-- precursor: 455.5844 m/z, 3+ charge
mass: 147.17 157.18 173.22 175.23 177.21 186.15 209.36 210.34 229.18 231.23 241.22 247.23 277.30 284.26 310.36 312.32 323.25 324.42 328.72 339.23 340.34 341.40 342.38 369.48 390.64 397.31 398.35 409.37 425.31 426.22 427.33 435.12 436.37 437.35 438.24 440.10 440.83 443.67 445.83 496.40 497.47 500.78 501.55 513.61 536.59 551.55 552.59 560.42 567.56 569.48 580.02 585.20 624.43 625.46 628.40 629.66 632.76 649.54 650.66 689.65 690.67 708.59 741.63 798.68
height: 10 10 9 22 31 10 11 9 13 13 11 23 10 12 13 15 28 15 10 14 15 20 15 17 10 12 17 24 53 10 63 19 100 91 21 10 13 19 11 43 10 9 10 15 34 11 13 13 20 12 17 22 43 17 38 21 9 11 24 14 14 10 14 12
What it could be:
1. (+57.02)-GRLEDLGAALHR (45%)
2. GRLE(+57.02)DLGAALHR (15%)
3. GRLED(+57.02)LGAALHR (5%)
Same sequence; the site is what is uncertain.
Annotation (top candidate): {"y1": 175.23, "y2": 312.32, "y3": 425.31, "y4": 496.40, "y5": 567.56, "y6": 624.43, "y7^2": 369.48, "b5": 628.40, "y3 iso1": 426.22, "y4 iso1": 497.47, "y6 iso1": 625.46}

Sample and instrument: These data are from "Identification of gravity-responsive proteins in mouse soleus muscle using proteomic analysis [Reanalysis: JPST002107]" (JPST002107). The analysed material came from Mus musculus. The protease here was trypsin. The instrument in this experiment was LTQ Orbitrap Elite; ions were fragmented by CID. The fragment scans are low resolution (about ±0.5 m/z).